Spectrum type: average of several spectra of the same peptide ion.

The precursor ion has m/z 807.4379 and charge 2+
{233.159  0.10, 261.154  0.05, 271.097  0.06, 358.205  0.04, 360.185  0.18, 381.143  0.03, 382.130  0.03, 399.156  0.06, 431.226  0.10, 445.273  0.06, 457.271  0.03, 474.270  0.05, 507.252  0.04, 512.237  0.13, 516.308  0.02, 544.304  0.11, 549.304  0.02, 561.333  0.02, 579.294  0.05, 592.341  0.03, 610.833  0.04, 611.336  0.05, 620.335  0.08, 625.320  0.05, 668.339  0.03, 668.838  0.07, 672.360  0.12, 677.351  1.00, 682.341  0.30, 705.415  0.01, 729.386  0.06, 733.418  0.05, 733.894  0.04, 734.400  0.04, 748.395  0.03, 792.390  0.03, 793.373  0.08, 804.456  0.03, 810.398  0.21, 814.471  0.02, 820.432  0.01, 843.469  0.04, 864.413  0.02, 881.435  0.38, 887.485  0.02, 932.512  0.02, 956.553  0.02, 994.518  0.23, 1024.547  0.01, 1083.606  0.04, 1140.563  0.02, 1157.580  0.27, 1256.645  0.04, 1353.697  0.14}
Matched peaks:
  271.097 y2
  399.156 y3
  512.237 y4
  625.320 y5
  682.341 y6
  810.398 y7
  881.435 y8
  994.518 y9
  1157.580 y10
  579.294 y10(2+)
  1256.645 y11
  1353.697 y12
  677.351 y12(2+)
  733.894 y13(2+)
  261.154 b2
  358.205 b3
  457.271 b4
  620.335 b5
  733.418 b6
  804.456 b7
  932.512 b8
  381.143 y3-H2O
  382.130 y3-NH3
  792.390 y7-H2O
  793.373 y7-NH3
  864.413 y8-NH3
  1140.563 y10-NH3
  668.339 y12-H2O(2+)
  668.838 y12-NH3(2+)
  233.159 a2
  592.341 a5
  705.415 a6
  360.185 int(PVY)
  544.304 int(PVYLA)
  672.360 int(PVYLAQ)
  734.400 y13(2+) 13C
Sequences that fit:
#1 FIPVYLAQGILQHD	near certain
Mods: none
Calculated mass: 1612.8613 Da
Share of listed intensity explained: 87%

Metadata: Sample source (organism): Zea mays. How were the ions fragmented? By CID.